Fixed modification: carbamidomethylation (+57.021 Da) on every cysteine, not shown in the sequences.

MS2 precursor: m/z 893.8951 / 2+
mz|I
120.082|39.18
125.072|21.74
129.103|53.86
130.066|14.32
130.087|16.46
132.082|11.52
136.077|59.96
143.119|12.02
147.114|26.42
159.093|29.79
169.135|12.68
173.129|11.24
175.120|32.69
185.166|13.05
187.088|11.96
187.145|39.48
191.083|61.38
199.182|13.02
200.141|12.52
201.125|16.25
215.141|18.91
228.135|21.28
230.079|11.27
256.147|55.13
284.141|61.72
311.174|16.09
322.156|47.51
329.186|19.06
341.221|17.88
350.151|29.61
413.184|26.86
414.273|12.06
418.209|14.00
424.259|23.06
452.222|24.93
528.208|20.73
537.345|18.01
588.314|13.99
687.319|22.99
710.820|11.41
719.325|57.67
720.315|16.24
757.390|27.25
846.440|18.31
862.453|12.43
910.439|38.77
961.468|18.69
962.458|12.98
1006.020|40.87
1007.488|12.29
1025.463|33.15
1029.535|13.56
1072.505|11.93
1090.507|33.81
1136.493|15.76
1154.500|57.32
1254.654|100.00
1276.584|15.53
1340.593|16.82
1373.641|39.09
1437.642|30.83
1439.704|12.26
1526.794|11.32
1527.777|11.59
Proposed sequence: YWPWEDGTNSVSM[Oxidation]AK 0.99
Mods: oxidation on M13
Chemical formula: C80H111N19O26S
Intensity explained: 45%
Bond coverage: 7 of 14
Neutral mass: 1785.776 Da
Residues the ladder does not order: Y1-W2, G7-V11, S12-A14
What each peak is: 129.103 is y1-H2O | 130.087 is y1-NH3 | 136.077 is imm(Y) | 147.114 is y1 | 159.093 is imm(W) | 200.141 is y2-H2O | 201.125 is y2-NH3 | 322.156 is a2 | 350.151 is b2 | 413.184 is int(PWE) | 418.209 is y8-H2O++ | 452.222 is y4 | 710.820 is y13-NH3++ | 719.325 is y13++ | 846.440 is y9-CH4SO | 910.439 is y9 | 961.468 is y10-CH4SO | 1025.463 is y10 | 1090.507 is y11-CH4SO | 1136.493 is y11-H2O | 1154.500 is y11 | 1276.584 is y12-CH4SO | 1340.593 is y12 | 1373.641 is y13-CH4SO | 1437.642 is y13

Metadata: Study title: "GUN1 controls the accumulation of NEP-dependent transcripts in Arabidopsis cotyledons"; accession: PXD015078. The sample under study is from Arabidopsis thaliana. The sample: strain: Col-0; genotype: wild type; material: seedlings (cotyledons); treatment: lincomycin; time: 6 days after sowing; extract: soluble protein fraction. The proteins were cleaved with trypsin. Instrument used: Q Exactive.